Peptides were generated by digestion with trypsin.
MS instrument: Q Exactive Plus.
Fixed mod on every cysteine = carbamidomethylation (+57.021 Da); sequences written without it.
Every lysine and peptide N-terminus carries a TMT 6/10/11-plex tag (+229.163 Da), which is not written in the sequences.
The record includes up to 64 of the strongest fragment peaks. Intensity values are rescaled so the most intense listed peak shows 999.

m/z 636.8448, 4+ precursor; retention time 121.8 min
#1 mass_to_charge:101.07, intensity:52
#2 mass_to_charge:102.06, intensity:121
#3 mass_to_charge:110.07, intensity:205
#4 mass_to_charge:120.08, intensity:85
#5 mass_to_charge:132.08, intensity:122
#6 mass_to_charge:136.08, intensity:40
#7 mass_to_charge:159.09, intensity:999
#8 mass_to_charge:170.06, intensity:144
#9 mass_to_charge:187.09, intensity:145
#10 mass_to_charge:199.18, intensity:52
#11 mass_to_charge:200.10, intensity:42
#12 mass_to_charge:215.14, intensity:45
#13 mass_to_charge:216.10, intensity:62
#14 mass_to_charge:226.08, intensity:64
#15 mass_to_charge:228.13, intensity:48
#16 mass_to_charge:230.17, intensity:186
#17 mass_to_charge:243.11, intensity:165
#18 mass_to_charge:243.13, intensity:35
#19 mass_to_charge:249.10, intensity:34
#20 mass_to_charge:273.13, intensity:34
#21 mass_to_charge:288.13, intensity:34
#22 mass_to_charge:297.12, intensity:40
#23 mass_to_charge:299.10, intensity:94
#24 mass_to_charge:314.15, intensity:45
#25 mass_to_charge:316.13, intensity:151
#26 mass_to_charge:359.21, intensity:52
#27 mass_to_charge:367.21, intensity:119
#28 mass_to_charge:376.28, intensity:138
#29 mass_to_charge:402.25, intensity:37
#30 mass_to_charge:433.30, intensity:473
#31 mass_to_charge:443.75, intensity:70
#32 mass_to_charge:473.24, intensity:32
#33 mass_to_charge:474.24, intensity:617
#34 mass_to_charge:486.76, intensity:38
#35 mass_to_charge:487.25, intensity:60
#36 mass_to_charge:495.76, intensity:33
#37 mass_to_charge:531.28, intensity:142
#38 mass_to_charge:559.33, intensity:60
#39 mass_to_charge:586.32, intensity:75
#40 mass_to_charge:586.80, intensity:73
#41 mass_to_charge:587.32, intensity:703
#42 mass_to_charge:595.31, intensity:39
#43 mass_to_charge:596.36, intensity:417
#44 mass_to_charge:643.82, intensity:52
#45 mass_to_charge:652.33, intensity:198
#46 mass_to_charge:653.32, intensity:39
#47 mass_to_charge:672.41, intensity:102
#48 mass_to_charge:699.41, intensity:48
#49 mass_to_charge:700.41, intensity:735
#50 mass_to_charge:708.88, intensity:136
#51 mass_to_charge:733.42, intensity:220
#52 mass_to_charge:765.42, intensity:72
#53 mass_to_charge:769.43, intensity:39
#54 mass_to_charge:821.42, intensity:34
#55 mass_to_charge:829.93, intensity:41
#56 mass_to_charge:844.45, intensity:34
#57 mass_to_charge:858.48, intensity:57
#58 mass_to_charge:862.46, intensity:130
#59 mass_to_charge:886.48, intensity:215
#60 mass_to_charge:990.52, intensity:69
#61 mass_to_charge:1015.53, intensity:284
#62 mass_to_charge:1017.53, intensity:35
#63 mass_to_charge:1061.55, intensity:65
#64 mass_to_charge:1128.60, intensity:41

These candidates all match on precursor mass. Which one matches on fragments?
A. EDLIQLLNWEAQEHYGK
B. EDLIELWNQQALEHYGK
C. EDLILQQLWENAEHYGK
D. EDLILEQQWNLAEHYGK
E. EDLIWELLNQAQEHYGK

Choice E, EDLIWELLNQAQEHYGK.

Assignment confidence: 0.99
Interpreted peaks:
101.07 imm(Q)
102.06 imm(E)
110.07 imm(H)
136.08 imm(Y)
159.09 imm(W)
200.10 int QA
215.14 int EL-CO
228.13 int LN
230.17 tag ion
243.11 int NQ
243.13 int EL
288.13 int WE-CO
314.15 int NQA
316.13 int WE
359.21 b1
367.21 y4++
376.28 y1
433.30 y2
474.24 b2
486.76 y6-H2O++
487.25 y6-NH3++
495.76 y6++
531.28 y7++
559.33 a3
586.80 y8-NH3++
587.32 b3
595.31 y8++
596.36 y3
643.82 y9-NH3++
652.33 y9++
672.41 a4
700.41 b4
708.88 y10++
733.42 y4
765.42 y11++
821.42 y12-NH3++
829.93 y12++
844.45 y5-H2O
862.46 y5
886.48 b5
990.52 y6
1015.53 b6
1061.55 y7